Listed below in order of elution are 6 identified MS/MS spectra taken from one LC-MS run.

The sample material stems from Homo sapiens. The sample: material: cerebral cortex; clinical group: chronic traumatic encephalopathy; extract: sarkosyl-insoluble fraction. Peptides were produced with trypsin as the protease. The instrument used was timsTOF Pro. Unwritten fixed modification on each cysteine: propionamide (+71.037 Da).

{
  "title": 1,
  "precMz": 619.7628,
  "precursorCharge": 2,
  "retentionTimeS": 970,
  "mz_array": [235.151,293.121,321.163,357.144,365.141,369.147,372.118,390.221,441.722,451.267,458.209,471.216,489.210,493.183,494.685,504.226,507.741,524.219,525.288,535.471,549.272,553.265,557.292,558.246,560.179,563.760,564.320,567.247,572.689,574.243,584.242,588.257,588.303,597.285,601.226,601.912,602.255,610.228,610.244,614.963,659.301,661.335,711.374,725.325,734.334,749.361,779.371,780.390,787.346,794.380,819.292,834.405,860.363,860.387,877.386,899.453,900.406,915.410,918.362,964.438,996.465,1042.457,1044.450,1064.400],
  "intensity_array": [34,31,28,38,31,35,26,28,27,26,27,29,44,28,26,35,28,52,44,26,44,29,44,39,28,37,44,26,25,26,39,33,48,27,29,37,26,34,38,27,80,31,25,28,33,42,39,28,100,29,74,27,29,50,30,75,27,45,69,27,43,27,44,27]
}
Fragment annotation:
y2 +CK: 321.163
y4 +EV: 549.272
y6 +HC: 860.387
y7(2+) +F: 504.226
b6: 819.292
b7 +V: 918.362
Likeliest peptide: GCFHCEVCK - 90%
Calculated monoisotopic mass: 1237.5042 Da; Cleavages seen: 5 of 8

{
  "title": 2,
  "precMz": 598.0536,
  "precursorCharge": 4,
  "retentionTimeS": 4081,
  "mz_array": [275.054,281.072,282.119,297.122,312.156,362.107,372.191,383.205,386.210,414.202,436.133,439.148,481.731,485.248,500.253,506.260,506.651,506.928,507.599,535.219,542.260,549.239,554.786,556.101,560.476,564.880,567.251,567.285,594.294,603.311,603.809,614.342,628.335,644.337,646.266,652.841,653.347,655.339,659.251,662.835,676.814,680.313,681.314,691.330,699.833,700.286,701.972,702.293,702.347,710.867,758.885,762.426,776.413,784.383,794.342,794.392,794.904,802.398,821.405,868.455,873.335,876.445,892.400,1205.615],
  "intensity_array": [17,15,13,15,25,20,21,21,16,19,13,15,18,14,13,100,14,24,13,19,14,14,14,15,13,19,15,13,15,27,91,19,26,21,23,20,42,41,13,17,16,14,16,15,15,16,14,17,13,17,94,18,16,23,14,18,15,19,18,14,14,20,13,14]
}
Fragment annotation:
y4: 500.253
y9(2+): 554.786
y10 +P: 1205.615
y10(2+): 603.311
y11(2+) +V: 652.841
y13(2+) +PD: 758.885
y13(3+): 506.260
y14(2+) +A: 794.392
b5: 414.202
b6 +Q: 542.260
b7 +I: 655.339
b8 +F: 802.398
y10-18(2+): 594.294
y11-17(2+): 644.337
b4-18: 297.122
b8-18: 784.383
internal PDV: 312.156
Likeliest peptide: GGAEVQIFAPDVPQMHVIDHTK - 90%
Calculated monoisotopic mass: 2388.1896 Da; Cleavages seen: 9 of 21

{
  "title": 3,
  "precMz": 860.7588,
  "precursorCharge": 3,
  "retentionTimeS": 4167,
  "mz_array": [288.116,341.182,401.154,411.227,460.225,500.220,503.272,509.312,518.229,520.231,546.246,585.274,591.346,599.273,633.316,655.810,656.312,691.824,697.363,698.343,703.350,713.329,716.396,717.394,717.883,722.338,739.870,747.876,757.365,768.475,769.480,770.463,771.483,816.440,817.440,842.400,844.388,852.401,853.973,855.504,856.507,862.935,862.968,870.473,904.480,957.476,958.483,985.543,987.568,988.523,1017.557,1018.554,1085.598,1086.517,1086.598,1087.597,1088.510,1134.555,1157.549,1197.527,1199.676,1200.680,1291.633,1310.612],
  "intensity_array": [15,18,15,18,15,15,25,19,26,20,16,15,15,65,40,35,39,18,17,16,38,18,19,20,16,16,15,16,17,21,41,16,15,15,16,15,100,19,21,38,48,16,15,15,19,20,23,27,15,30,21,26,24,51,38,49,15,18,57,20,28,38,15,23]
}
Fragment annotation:
y3 +TYK: 411.227
y4 +C: 585.274
y5 +A: 656.312
y6 +T: 757.365
y7 +S: 844.388
y8 +I: 957.476
y9 +E: 1086.517
y10 +A: 1157.549
b11: 1197.527
b11(2+): 599.273
b12 +L: 1310.612
b12(2+): 655.810
b14(2+) +IA: 747.876
b13-18(2+): 703.350
y8 isotope: 958.483
Likeliest peptide: SIVQGCHNSAELIAEISTACTYK - 90%
Calculated monoisotopic mass: 2579.2360 Da; Cleavages seen: 10 of 22

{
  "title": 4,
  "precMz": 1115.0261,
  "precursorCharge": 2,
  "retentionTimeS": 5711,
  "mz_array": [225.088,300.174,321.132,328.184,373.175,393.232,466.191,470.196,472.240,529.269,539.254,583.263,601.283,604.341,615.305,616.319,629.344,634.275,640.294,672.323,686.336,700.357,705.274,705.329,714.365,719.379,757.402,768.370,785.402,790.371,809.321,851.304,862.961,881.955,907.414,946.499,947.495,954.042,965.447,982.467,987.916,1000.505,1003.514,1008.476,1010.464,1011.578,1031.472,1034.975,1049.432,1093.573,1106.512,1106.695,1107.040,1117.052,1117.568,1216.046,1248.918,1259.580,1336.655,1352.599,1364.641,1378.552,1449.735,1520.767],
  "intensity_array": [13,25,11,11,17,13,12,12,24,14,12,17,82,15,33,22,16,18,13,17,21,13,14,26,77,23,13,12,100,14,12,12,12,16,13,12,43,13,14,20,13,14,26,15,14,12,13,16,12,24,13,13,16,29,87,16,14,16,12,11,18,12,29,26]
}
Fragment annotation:
y5: 604.341
y6 +D: 719.379
y9 +GGL: 946.499
y10 +F: 1093.573
y17(2+): 965.447
b2 +LW: 300.174
b5 +VDT: 615.305
precursor-17(2+): 1106.512
Likeliest peptide: LWVDTCSEMFGGLDICAVK - 90%
Calculated monoisotopic mass: 2228.0316 Da; Cleavages seen: 6 of 18

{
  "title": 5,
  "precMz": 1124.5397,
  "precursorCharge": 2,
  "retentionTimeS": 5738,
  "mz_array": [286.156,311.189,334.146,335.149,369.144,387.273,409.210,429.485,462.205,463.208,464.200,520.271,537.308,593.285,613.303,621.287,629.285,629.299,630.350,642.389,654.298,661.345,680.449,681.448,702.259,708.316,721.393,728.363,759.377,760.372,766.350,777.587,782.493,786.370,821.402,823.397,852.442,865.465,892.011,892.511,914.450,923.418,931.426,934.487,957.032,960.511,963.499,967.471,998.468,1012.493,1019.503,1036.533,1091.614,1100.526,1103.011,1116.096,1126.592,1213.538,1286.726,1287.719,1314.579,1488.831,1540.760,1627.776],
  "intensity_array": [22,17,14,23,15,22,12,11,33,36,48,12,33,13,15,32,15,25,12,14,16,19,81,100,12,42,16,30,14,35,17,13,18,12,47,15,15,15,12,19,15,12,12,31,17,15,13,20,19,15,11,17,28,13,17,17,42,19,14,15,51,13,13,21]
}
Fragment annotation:
y4: 537.308
y7 +DVT: 852.442
y8 +D: 967.471
y10 +DM: 1213.538
y11 +T: 1314.579
y13 +LL: 1540.760
y14 +S: 1627.776
b6: 621.287
b7 +S: 708.316
b8 +L: 821.402
b9 +L: 934.487
y4-17: 520.271
Likeliest peptide: LADSSFSLLTDMDDVTQVYK - 90%
Calculated monoisotopic mass: 2247.0617 Da; Cleavages seen: 8 of 19

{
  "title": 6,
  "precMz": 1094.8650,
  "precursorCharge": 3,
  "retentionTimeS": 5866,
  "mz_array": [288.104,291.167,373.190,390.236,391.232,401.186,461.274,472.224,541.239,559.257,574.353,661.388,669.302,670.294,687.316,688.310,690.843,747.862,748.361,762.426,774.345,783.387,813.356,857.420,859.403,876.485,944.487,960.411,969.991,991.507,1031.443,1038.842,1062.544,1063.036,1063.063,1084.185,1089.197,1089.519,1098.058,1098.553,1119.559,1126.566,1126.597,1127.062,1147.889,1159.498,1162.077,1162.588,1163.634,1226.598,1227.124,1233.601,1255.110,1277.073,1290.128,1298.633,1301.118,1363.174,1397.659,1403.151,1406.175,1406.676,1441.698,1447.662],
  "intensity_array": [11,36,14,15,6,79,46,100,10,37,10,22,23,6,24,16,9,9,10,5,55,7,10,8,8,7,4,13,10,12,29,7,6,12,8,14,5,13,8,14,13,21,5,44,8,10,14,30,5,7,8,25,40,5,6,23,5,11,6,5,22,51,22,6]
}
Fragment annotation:
y3 +GSK: 291.167
y4 +V: 390.236
y5 +A: 461.274
y6 +L: 574.353
y7 +S: 661.388
y8 +T: 762.426
y9 +N: 876.485
y10 +D: 991.507
y11 +Q: 1119.559
y12 +N: 1233.601
y13(2+) +F: 690.843
y14(2+) +N: 747.862
y15(2+) +A: 783.387
y18(2+) +LLF: 969.991
y20(2+) +GQ: 1062.544
y21(2+) +A: 1098.058
y22(2+) +G: 1126.566
y23(2+) +A: 1162.077
y24(2+) +E: 1226.598
y25(2+) +G: 1255.110
y26(2+) +S: 1298.633
y28(2+) +SQ: 1406.175
y29(2+) +A: 1441.698
b2 +[+42.0106]-MN: 288.104
b3 +L: 401.186
b4 +A: 472.224
b5 +S: 559.257
b6 +Q: 687.316
b7 +S: 774.345
b9 +GE: 960.411
b10 +A: 1031.443
b12 +GA: 1159.498
y26-17(2+): 1290.128
y28-17(2+): 1397.659
b5-18: 541.239
b6-18: 669.302
b6-17: 670.294
b8-18: 813.356
a3: 373.190
precursor-17(3+): 1089.197
y14(2+) isotope: 748.361
y21(2+) isotope: 1098.553
y22(2+) isotope: 1127.062
y23(2+) isotope: 1162.588
y28(2+) isotope: 1406.676
Likeliest peptide: [+42.0106]-MNLASQSGEAGAGQLLFANFNQDNTSLAVGSK - 99%
Calculated monoisotopic mass: 3281.5623 Da; Cleavages seen: 25 of 31